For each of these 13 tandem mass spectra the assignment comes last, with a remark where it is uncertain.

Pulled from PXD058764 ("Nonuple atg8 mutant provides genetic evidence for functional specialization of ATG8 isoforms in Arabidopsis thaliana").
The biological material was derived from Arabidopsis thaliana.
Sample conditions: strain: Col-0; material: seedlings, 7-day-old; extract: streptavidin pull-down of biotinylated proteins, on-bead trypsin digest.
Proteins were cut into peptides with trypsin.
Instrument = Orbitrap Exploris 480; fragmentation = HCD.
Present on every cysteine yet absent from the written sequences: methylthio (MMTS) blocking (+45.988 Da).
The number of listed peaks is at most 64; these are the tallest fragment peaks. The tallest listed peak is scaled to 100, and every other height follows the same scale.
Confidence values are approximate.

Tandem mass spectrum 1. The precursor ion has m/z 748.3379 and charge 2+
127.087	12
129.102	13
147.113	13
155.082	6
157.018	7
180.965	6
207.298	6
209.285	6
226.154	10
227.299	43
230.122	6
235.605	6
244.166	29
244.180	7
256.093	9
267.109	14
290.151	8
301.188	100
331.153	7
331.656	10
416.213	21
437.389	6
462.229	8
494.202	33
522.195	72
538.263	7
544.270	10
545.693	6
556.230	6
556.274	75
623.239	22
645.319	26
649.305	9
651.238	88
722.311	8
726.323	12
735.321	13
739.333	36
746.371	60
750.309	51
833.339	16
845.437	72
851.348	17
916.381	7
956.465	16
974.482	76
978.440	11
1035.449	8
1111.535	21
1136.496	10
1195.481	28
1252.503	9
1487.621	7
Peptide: TN(-nh3)GEHEVTTQDGPK
Reliability: more likely than not, 75%
Competing matches: something unlisted - less likely, 25%
Annotation: 127.087 (int(GP-CO)); 129.102 (y1-H2O); 147.113 (y1); 155.082 (int(GP)); 226.154 (y2-H2O); 244.166 (y2); 256.093 (b3); 267.109 (int(EH)); 301.188 (y3); 416.213 (y4); 494.202 (a5); 522.195 (b5); 544.270 (y5); 556.274 (y10++); 623.239 (a6); 645.319 (y6); 649.305 (y12++); 651.238 (b6); 722.311 (a7); 739.333 (prec-H2O++); 746.371 (y7); 750.309 (b7); 833.339 (b8-H2O); 845.437 (y8); 851.348 (b8); 956.465 (y9-H2O); 974.482 (y9); 1111.535 (y10); 1195.481 (b11); 1252.503 (b12)

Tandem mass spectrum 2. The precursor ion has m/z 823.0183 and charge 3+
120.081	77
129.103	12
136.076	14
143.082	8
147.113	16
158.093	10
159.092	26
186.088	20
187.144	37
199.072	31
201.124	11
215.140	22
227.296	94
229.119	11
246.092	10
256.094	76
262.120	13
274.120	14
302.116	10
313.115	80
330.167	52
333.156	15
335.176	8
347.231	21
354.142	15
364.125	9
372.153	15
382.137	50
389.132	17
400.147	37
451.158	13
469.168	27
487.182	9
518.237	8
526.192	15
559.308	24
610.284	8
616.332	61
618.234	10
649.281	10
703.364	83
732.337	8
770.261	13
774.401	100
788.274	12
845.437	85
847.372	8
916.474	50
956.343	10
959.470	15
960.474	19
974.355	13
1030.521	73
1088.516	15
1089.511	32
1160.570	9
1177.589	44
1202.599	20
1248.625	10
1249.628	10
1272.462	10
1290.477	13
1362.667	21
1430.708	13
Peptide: TN(-nh3)GGSSGEDWMNAFNAAASGPDSLK
Reliability: more likely than not, 70%
Competing matches: something unlisted - less likely, 30%
Annotation: 120.081 (F immonium); 129.103 (y1-H2O); 143.082 (int(AA)); 147.113 (y1); 158.093 (int(NA-CO)); 159.092 (W immonium); 186.088 (int(NA)); 199.072 (b2); 201.124 (int(SL)); 246.092 (int(MN)); 256.094 (b3); 262.120 (int(FN)); 274.120 (int(DW-CO)); 302.116 (int(DW)); 313.115 (b4); 333.156 (int(NAF)); 347.231 (y3); 372.153 (a5); 382.137 (b5-H2O); 389.132 (int(SGED)); 400.147 (b5); 469.168 (b6-H2O); 487.182 (b6); 526.192 (b7-H2O); 559.308 (y5); 616.332 (y6); 703.364 (y7); 770.261 (b9-H2O); 774.401 (y8); 788.274 (b9); 845.437 (y9); 916.474 (y10); 956.343 (b10-H2O); 974.355 (b10); 1030.521 (y11); 1160.570 (y12-NH3); 1177.589 (y12); 1248.625 (y13); 1249.628 (y13 isotope); 1272.462 (b13-H2O); 1290.477 (b13); 1362.667 (y14)

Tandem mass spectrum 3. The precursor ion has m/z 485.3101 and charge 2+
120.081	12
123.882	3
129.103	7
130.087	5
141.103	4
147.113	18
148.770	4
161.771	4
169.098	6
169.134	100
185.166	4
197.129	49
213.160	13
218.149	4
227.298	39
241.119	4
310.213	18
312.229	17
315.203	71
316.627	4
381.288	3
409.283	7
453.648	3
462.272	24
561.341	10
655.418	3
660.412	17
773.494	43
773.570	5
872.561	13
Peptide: PVLVVFPAK
Reliability: almost certain, 99%
Elemental formula: C49H80N10O10
Explained intensity: 87%
Annotation: 120.081 (F immonium); 129.103 (y1-H2O); 130.087 (y1-NH3); 141.103 (int(PA-CO)); 147.113 (y1); 169.098 (int(PA)); 169.134 (a2); 185.166 (int(VL-CO)); 197.129 (b2); 213.160 (int(VL)); 218.149 (y2); 310.213 (b3); 312.229 (int(VLV)); 315.203 (y3); 381.288 (a4); 409.283 (b4); 462.272 (y4); 561.341 (y5); 655.418 (b6); 660.412 (y6); 773.494 (y7); 872.561 (y8)

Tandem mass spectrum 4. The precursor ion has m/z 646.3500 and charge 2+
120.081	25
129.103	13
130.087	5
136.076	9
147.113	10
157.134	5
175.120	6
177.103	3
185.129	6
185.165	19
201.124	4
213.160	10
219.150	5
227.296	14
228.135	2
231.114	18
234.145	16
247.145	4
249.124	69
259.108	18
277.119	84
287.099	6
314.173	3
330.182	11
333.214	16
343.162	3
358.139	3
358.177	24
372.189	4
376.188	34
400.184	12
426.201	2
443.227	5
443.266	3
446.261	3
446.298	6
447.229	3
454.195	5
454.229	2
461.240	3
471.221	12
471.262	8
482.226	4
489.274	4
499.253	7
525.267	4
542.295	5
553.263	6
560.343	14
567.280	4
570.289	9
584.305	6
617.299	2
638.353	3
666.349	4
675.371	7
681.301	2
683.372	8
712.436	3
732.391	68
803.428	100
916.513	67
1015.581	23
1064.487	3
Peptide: EFVLAGDNLVSK
Reliability: almost certain, 99%
Elemental formula: C58H94N14O19
Explained intensity: 80%
Annotation: 120.081 (F immonium); 129.103 (y1-H2O); 130.087 (y1-NH3); 147.113 (y1); 157.134 (int(LA-CO)); 185.129 (int(LA)); 185.165 (int(VL-CO)); 213.160 (int(VL)); 219.150 (int(FV-CO)); 228.135 (int(NL)); 234.145 (y2); 247.145 (int(FV)); 249.124 (a2); 259.108 (b2-H2O); 277.119 (b2); 287.099 (int(GDN)); 333.214 (y3); 343.162 (int(DNL)); 358.139 (int(AGDN)); 358.177 (b3-H2O); 376.188 (b3); 400.184 (int(GDNL)); 446.298 (y4); 471.262 (b4-H2O); 489.274 (b4); 542.295 (b5-H2O); 560.343 (y5); 675.371 (y6); 732.391 (y7); 803.428 (y8); 916.513 (y9); 1015.581 (y10)

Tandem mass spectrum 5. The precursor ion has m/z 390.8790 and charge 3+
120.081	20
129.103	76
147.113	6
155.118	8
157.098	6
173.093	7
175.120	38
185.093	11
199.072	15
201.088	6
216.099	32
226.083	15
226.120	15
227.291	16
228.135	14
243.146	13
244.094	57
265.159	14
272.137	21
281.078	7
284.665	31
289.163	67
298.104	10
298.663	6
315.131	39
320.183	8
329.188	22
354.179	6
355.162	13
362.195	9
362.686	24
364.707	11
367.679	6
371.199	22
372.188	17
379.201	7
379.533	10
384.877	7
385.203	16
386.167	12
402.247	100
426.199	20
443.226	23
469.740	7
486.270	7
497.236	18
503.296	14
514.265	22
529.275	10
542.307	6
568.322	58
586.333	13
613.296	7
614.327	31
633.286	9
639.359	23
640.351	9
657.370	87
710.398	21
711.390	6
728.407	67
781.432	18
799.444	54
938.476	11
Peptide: KNEAAAT(-h2o)TLNR
Reliability: highly likely, 90%
Elemental formula: C48H83N17O17
Explained intensity: 73%
Annotation: 157.098 (int(T(-h2o)T-CO)); 173.093 (int(EA-CO)); 175.120 (y1); 185.093 (int(T(-h2o)T)); 201.088 (int(EA)); 216.099 (int(NE-CO)); 226.083 (int(NE-H2O)); 226.120 (b2-NH3); 228.135 (int(LN)); 243.146 (b2); 244.094 (int(NE)); 272.137 (y2-NH3); 284.665 (y5-H2O++); 289.163 (y2); 315.131 (int(NEA)); 320.183 (y6-H2O++); 329.188 (y6++); 354.179 (b3-H2O); 355.162 (b3-NH3); 364.707 (y7++); 372.188 (b3); 384.877 (prec-H2O+++); 386.167 (int(NEAA)); 402.247 (y3); 426.199 (b4-NH3); 443.226 (b4); 486.270 (y4-NH3); 497.236 (b5-NH3); 503.296 (y4); 514.265 (b5); 568.322 (y5-H2O); 586.333 (y5); 639.359 (y6-H2O); 657.370 (y6); 710.398 (y7-H2O); 728.407 (y7); 781.432 (y8-H2O); 799.444 (y8)

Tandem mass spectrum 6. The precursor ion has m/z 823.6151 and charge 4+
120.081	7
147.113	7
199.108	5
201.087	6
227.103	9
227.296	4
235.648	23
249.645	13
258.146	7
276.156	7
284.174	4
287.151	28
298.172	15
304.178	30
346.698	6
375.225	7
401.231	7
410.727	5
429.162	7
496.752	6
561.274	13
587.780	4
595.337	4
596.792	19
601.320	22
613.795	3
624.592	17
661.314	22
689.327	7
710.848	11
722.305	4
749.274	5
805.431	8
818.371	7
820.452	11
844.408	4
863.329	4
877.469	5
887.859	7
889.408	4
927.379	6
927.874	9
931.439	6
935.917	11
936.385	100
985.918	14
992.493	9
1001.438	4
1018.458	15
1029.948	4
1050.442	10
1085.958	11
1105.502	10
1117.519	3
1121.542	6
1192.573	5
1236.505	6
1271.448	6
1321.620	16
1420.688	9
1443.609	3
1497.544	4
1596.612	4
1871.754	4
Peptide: FRPPPPQGDEAEVPESDMGQSSSNEPEVEK + a sodium ion in place of a proton (+21.982 Da) (site open)
Reliability: highly likely, 90%
Annotation: 120.081 (F immonium); 147.113 (y1); 199.108 (int(PE-CO)); 201.087 (int(EA)); 227.103 (int(PE)); 249.645 (b4++); 258.146 (y2-H2O); 276.156 (y2); 287.151 (b2-NH3); 298.172 (b5++); 304.178 (b2); 346.698 (b6++); 375.225 (y3); 401.231 (b3); 410.727 (b7++); 496.752 (b9++); 561.274 (b10++); 595.337 (b5); 596.792 (b11++); 601.320 (y5); 661.314 (b12++); 710.848 (b13++); 820.452 (b7); 844.408 (y7); 877.469 (b8); 887.859 (y16++); 927.379 (y17-H2O++); 927.874 (y17-NH3++); 931.439 (y8); 935.917 (b17++); 936.385 (y17++); 985.918 (y18++); 992.493 (b9); 1001.438 (b18++); 1029.948 (b19++); 1050.442 (y19++); 1085.958 (y20++); 1105.502 (y10); 1121.542 (b10); 1192.573 (b11); 1236.505 (y23++); 1321.620 (b12); 1420.688 (b13); 1871.754 (y17)

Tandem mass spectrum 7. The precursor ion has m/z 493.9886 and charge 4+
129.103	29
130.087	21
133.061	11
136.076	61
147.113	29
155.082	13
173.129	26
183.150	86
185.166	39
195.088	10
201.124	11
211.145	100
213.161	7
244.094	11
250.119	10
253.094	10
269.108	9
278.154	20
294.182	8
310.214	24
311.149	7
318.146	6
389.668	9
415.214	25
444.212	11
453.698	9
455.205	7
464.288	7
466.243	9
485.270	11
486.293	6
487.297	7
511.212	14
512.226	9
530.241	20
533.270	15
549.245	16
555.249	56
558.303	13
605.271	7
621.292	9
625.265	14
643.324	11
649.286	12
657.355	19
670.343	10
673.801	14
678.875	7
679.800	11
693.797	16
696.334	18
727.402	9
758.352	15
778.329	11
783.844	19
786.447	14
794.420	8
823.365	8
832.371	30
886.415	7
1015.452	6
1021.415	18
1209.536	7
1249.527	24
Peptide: PLVPGYHGHEQDIDHMK
Reliability: almost certain, 99%
Elemental formula: C87H129N25O26S
Explained intensity: 67%
Annotation: 129.103 (y1-H2O); 130.087 (y1-NH3); 136.076 (Y immonium); 147.113 (y1); 155.082 (int(PG)); 183.150 (a2); 185.166 (int(LV-CO)); 195.088 (int(HG)); 211.145 (b2); 213.161 (int(LV)); 244.094 (int(QD)); 253.094 (int(DH)); 269.108 (int(HM)); 278.154 (y2); 310.214 (b3); 318.146 (int(PGY)); 415.214 (y3); 444.212 (b12+++); 455.205 (int(PGYH)); 464.288 (b5); 512.226 (y4-H2O); 530.241 (y4); 555.249 (y14+++); 605.271 (y10++); 643.324 (y5); 649.286 (int(PGYHGH)); 673.801 (y11++); 758.352 (y6); 783.844 (y13++); 823.365 (y14-H2O++); 832.371 (y14++); 886.415 (y7); 1015.452 (y8); 1209.536 (y10)

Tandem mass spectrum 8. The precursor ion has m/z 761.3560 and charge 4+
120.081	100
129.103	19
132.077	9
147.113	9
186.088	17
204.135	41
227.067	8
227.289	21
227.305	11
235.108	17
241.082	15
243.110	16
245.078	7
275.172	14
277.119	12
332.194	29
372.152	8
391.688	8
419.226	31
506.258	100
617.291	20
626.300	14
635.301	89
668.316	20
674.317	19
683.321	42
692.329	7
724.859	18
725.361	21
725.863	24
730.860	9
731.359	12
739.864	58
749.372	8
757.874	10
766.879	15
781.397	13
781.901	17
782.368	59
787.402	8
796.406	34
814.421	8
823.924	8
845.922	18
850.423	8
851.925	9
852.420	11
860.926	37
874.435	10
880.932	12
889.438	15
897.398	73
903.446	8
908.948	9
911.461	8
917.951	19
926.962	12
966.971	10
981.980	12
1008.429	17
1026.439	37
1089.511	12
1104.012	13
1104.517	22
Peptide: LEK(hex)EIETYHNLLEGGQEDFESSGAGK
Reliability: about even, 40%
Competing matches: something unlisted - about even, 60%
Annotation: 120.081 (F immonium); 129.103 (y1-H2O); 147.113 (y1); 186.088 (int(GQ)); 204.135 (y2); 227.067 (int(ED-H2O)); 243.110 (int(GGQ)); 245.078 (int(ED)); 275.172 (y3); 277.119 (int(FE)); 332.194 (y4); 372.152 (int(EGGQ)); 391.688 (y8++); 419.226 (y5); 506.258 (y6); 617.291 (y7-H2O); 635.301 (y7); 757.874 (b11-H2O++); 766.879 (b11++); 782.368 (y8); 814.421 (b12-H2O++); 897.398 (y9); 1008.429 (y10-H2O); 1026.439 (y10)

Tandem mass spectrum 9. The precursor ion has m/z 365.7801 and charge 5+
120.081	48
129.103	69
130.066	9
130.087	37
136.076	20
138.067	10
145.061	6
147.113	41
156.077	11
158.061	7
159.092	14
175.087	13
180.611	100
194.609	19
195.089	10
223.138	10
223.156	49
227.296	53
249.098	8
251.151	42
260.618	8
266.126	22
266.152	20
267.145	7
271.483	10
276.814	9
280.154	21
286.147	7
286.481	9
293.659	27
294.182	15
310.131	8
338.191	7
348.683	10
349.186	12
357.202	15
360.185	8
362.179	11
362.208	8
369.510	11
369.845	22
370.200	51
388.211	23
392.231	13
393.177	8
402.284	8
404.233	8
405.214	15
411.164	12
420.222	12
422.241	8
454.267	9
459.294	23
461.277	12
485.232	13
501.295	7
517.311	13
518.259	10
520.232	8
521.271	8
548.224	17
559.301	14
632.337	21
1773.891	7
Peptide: HIHIW(diox)HGSEHHQFK
Reliability: highly likely, 90%
Elemental formula: C83H113N27O21
Explained intensity: 48%
Annotation: 120.081 (F immonium); 129.103 (y1-H2O); 130.087 (y1-NH3); 147.113 (y1); 159.092 (W immonium); 194.609 (b3++); 223.156 (a2); 251.151 (b2); 280.154 (y4++); 286.147 (b6+++); 294.182 (y2); 348.683 (y5++); 360.185 (b5++); 362.179 (prec-H2O^5); 369.510 (y9+++); 370.200 (b3-H2O); 388.211 (b3); 404.233 (y3-H2O); 405.214 (y3-NH3); 411.164 (int(HGSE)); 422.241 (y3); 485.232 (y8++); 501.295 (b4); 559.301 (y4)

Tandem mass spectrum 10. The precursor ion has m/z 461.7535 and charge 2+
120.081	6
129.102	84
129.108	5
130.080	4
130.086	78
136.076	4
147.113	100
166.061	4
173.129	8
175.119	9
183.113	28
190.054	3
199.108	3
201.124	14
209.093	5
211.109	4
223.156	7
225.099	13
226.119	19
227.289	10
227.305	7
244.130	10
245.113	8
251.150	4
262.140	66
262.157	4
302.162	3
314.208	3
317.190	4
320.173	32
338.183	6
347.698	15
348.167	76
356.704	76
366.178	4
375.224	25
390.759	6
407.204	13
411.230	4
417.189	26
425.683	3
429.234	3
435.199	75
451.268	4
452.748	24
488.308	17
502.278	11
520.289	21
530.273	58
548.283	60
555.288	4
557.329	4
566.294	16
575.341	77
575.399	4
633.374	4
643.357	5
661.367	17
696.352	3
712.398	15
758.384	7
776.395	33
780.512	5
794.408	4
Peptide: (pyro)-EVHSLLDK
Reliability: more likely than not, 75%
Competing matches: something unlisted - less likely, 25%
Annotation: 129.102 (y1-H2O); 130.086 (y1-NH3); 147.113 (y1); 173.129 (int(SL-CO)); 183.113 (a2); 201.124 (int(SL)); 211.109 (b2); 225.099 (int(HS)); 244.130 (y2-H2O); 245.113 (y2-NH3); 262.140 (y2); 314.208 (int(SLL)); 320.173 (a3); 338.183 (int(HSL)); 347.698 (y6-H2O++); 348.167 (b3); 356.704 (y6++); 375.224 (y3); 407.204 (a4); 417.189 (b4-H2O); 429.234 (int(SLLD)); 435.199 (b4); 451.268 (int(HSLL)); 452.748 (prec-H2O++); 488.308 (y4); 520.289 (a5); 530.273 (b5-H2O); 548.283 (b5); 557.329 (y5-H2O); 575.341 (y5); 633.374 (a6); 643.357 (b6-H2O); 661.367 (b6); 712.398 (y6); 758.384 (b7-H2O); 776.395 (b7)

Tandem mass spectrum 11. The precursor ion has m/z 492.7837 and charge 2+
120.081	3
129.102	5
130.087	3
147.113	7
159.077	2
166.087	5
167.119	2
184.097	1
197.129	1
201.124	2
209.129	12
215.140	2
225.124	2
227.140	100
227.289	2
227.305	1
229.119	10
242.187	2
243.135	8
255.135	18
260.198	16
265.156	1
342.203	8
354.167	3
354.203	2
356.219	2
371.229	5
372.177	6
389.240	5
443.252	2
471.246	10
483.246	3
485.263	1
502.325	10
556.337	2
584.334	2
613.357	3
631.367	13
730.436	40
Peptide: (+26)-DIVELELK
Reliability: highly likely, 85%
Competing matches: something unlisted - less likely, 15%
Explained intensity: 88%
Annotation: 129.102 (y1-H2O); 130.087 (y1-NH3); 147.113 (y1); 201.124 (int(VE-CO)); 215.140 (int(EL-CO)); 225.124 (int(EL-H2O)); 227.140 (a2); 229.119 (int(VE)); 242.187 (y2-H2O); 243.135 (int(EL)); 255.135 (b2); 260.198 (y2); 342.203 (int(IVE)); 354.167 (int(ELE-H2O)); 354.203 (b3); 356.219 (int(LEL)); 371.229 (y3-H2O); 372.177 (int(ELE)); 389.240 (y3); 471.246 (int(VELE)); 483.246 (b4); 485.263 (int(ELEL)); 502.325 (y4); 613.357 (y5-H2O); 631.367 (y5); 730.436 (y6)

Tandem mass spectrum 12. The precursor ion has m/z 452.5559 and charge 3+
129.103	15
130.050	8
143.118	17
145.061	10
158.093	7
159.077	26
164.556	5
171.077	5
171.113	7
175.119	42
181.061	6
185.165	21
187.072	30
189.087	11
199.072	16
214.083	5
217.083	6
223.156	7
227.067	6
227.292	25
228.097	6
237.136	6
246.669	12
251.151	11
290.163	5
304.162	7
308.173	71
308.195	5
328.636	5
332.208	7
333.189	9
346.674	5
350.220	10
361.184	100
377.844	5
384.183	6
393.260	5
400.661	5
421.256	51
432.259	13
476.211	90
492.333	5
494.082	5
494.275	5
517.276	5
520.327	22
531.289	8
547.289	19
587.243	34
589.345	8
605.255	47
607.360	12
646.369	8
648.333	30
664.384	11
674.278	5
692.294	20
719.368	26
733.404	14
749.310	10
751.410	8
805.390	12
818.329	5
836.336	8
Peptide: AVHIVSGSEDGER
Reliability: almost certain, 99%
Elemental formula: C55H90N18O22
Explained intensity: 73%
Annotation: 143.118 (a2); 145.061 (int(SG)); 158.093 (y1-NH3); 159.077 (int(GE-CO)); 171.113 (b2); 175.119 (y1); 187.072 (int(GE)); 189.087 (int(SE-CO)); 199.072 (int(SE-H2O)); 217.083 (int(SE)); 223.156 (int(HI-CO)); 237.136 (int(VH)); 251.151 (int(HI)); 290.163 (b3-H2O); 304.162 (y2); 308.173 (b3); 350.220 (int(VHI)); 361.184 (y3); 393.260 (a4); 421.256 (b4); 476.211 (y4); 492.333 (a5); 520.327 (b5); 587.243 (y5-H2O); 589.345 (b6-H2O); 605.255 (y5); 607.360 (b6); 646.369 (b7-H2O); 664.384 (b7); 674.278 (y6-H2O); 692.294 (y6); 733.404 (b8-H2O); 749.310 (y7); 751.410 (b8); 818.329 (y8-H2O); 836.336 (y8)

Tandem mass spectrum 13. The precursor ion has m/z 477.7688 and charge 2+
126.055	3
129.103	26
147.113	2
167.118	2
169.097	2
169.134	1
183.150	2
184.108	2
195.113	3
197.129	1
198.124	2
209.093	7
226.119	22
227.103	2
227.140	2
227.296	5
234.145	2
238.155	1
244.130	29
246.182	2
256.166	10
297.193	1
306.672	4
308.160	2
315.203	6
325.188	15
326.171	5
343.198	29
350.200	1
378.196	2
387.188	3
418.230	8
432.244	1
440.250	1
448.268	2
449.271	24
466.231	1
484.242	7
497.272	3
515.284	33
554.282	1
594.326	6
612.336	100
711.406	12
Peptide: DKVPPPSSK
Reliability: highly likely, 90%
Elemental formula: C42H71N11O14
Explained intensity: 79%
Annotation: 129.103 (y1-H2O); 147.113 (y1); 167.118 (int(PP-CO)); 169.134 (int(VP-CO)); 195.113 (int(PP)); 197.129 (int(VP)); 226.119 (b2-H2O); 227.103 (b2-NH3); 234.145 (y2); 244.130 (b2); 306.672 (y6++); 315.203 (a3); 325.188 (b3-H2O); 326.171 (b3-NH3); 343.198 (b3); 418.230 (y4); 440.250 (b4); 466.231 (int(PPPSS)); 497.272 (y5-H2O); 515.284 (y5); 594.326 (y6-H2O); 612.336 (y6); 711.406 (y7)